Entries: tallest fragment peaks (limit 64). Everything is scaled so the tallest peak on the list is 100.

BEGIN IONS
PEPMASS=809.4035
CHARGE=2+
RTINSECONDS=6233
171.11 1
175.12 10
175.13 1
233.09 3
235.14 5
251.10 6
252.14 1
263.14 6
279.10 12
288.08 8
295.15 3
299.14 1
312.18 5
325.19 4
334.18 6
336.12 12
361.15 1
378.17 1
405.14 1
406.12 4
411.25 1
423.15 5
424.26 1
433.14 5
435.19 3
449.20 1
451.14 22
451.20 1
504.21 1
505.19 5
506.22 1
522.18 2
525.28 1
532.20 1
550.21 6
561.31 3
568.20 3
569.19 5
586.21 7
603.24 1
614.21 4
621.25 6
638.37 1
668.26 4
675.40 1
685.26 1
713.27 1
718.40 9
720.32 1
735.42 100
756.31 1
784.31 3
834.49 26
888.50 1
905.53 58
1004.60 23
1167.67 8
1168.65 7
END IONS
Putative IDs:
1. YDGDYVAVPINVHR, probability 0.99
Mods: none
Precursor error: -1.4 ppm
Share of listed intensity explained: 86%
Backbone bonds with an ion: 12 of 13
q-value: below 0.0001
Source protein: Probable sugar-binding periplasmic protein (PA3190, Q9HZ48)
Position in protein: 129-142
Organism: Pseudomonas aeruginosa
Precursor neutral mass: 1616.792 Da
Order taken from the database: Y1-D2
Peak identities: y1 (175.12) | y2 (312.18) | y3 (411.25) | y4 (525.28) | y5 (638.37) | y6 (735.42) | y7 (834.49) | y8 (905.53) | y9 (1004.60) | y10 (1167.67) | b2 (279.10) | b3 (336.12) | b4 (451.14) | b5 (614.21) | b6 (713.27) | b7 (784.31) | y2-NH3 (295.15) | y6-NH3 (718.40) | y8-NH3 (888.50) | b4-H2O (433.14) | a2 (251.10) | a4 (423.15) | a5 (586.21) | a7 (756.31) | VA internal (171.11) | YV-CO internal (235.14) | YV internal (263.14) | DGD internal (288.08) | PIN internal (325.19) | YVA internal (334.18) | DYV internal (378.17) | VPIN internal (424.26) | GDYV internal (435.19) | DYVA internal (449.20) | PINVH internal (561.31)

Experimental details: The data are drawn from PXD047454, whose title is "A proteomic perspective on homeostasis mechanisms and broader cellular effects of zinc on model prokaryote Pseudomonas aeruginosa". The sample under study is from Pseudomonas aeruginosa PAO1. Recorded for this sample: material: cells; medium: M9 minimal medium; time: 16 h (mid-log phase). The protease here was trypsin. Which instrument? Q Exactive.